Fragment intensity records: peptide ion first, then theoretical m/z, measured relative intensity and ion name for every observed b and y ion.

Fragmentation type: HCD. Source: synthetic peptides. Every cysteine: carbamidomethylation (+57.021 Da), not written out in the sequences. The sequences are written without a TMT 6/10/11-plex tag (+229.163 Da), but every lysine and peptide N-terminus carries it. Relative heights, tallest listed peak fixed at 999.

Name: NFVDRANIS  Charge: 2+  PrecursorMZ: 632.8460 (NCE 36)
106.050 = 30 (y1)
219.134 = 120 (y2)
344.213 = 549 (b1)
431.243 = 509 (b5 2+)
466.761 = 70 (b6 2+)
491.282 = 539 (b2)
523.783 = 999 (b7 2+)
560.315 = 959 (y5)
580.325 = 539 (b8 2+)
590.350 = 779 (b3)
675.342 = 110 (y6)
705.377 = 839 (b4)
774.410 = 160 (y7)
921.479 = 320 (y8)
932.515 = 40 (b6)
1046.558 = 100 (b7)

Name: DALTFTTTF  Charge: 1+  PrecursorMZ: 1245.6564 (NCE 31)
267.134 = 30 (y2)
345.197 = 330 (b1)
416.234 = 669 (b2)
529.318 = 969 (b3)
630.366 = 999 (b4)
777.434 = 559 (b5)
878.482 = 440 (b6)
979.530 = 170 (b7)
1080.578 = 80 (b8)

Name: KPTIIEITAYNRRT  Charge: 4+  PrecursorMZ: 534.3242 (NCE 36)
120.066 = 10 (y1)
216.638 = 10 (y3 2+)
273.659 = 20 (y4 2+)
276.167 = 30 (y2)
294.218 = 639 (b1 2+)
390.709 = 30 (y6 2+)
393.268 = 120 (b3 2+)
441.233 = 20 (y7 2+)
449.810 = 390 (b4 2+)
497.775 = 230 (y8 2+)
506.352 = 350 (b5 2+)
516.623 = 60 (y13 3+)
562.296 = 70 (y9 2+)
570.873 = 999 (b6 2+)
587.428 = 90 (b1)
618.838 = 100 (y10 2+)
620.377 = 50 (b12 3+)
627.415 = 190 (b7 2+)
675.380 = 90 (y11 2+)
677.939 = 60 (b8 2+)
713.458 = 20 (b9 2+)
725.904 = 40 (y12 2+)
774.431 = 549 (y13 2+)

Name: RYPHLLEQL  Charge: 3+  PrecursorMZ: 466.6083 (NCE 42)
132.102 = 130 (y1)
193.639 = 10 (b1 2+)
275.171 = 20 (b2 2+)
323.697 = 30 (b3 2+)
386.271 = 50 (b1)
392.227 = 999 (b4 2+)
448.769 = 400 (b5 2+)
505.311 = 120 (b6 2+)
549.335 = 20 (b2)
569.832 = 60 (b7 2+)
646.387 = 30 (b3)
783.446 = 80 (b4)

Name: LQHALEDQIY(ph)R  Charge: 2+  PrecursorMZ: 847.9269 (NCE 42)
175.119 = 709 (y1)
343.254 = 999 (b1)
396.750 = 160 (b5 2+)
418.149 = 200 (y2)
461.271 = 190 (b6 2+)
471.313 = 969 (b2)
518.785 = 370 (b7 2+)
531.233 = 90 (y3)
582.814 = 100 (b8 2+)
608.372 = 509 (b3)
612.774 = 20 (y9 2+)
659.291 = 260 (y4)
679.409 = 390 (b4)
774.318 = 170 (y5)
792.493 = 120 (b5)
903.361 = 60 (y6)
921.536 = 90 (b6)
1016.445 = 130 (y7)
1036.562 = 190 (b7)
1087.482 = 160 (y8)
1164.621 = 60 (b8)
1224.541 = 80 (y9)
1277.705 = 20 (b9)

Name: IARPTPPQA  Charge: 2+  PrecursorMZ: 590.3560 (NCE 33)
218.114 = 30 (y2)
315.166 = 200 (y3)
343.254 = 160 (b1)
384.750 = 160 (b5 2+)
412.219 = 999 (y4)
414.291 = 60 (b2)
433.276 = 60 (b6 2+)
481.803 = 250 (b7 2+)
545.832 = 589 (b8 2+)
570.393 = 120 (b3)
610.320 = 50 (y6)
667.445 = 10 (b4)
766.421 = 30 (y7)
768.493 = 150 (b5)
837.458 = 150 (y8)

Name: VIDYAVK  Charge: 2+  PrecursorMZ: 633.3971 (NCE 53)
329.239 = 999 (b1)
376.276 = 480 (y1)
442.323 = 180 (b2)
475.344 = 150 (y2)
546.381 = 80 (y3)
557.350 = 929 (b3)
709.445 = 40 (y4)
720.413 = 120 (b4)
791.450 = 30 (b5)
824.472 = 10 (y5)

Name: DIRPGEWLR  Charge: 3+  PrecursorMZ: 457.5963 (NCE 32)
175.119 = 180 (y1)
288.203 = 20 (y2)
307.695 = 150 (b3 2+)
345.197 = 549 (b1)
379.203 = 80 (y6 2+)
449.253 = 130 (b6 2+)
457.254 = 120 (y7 2+)
474.282 = 80 (y3)
513.796 = 999 (y8 2+)
542.293 = 140 (b7 2+)
598.835 = 90 (b8 2+)
603.325 = 30 (y4)
660.346 = 60 (y5)
757.399 = 300 (y6)

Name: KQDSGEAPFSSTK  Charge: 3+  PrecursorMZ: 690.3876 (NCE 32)
294.218 = 30 (b1 2+)
358.247 = 40 (b2 2+)
376.276 = 230 (y1)
415.760 = 649 (b3 2+)
448.258 = 280 (y6 2+)
459.276 = 70 (b4 2+)
477.323 = 120 (y2)
483.777 = 90 (y7 2+)
487.787 = 80 (b5 2+)
552.308 = 859 (b6 2+)
564.355 = 260 (y3)
587.428 = 40 (b1)
587.827 = 999 (b7 2+)
636.353 = 200 (b8 2+)
651.387 = 480 (y4)
709.888 = 220 (b9 2+)
753.404 = 100 (b10 2+)
796.920 = 30 (b11 2+)
798.456 = 240 (y5)
830.514 = 60 (b3)
847.443 = 30 (b12 2+)
895.509 = 639 (y6)
966.546 = 140 (y7)
974.567 = 30 (b5)
1103.610 = 200 (b6)
1174.647 = 290 (b7)
1239.642 = 150 (y10)
1354.669 = 30 (y11)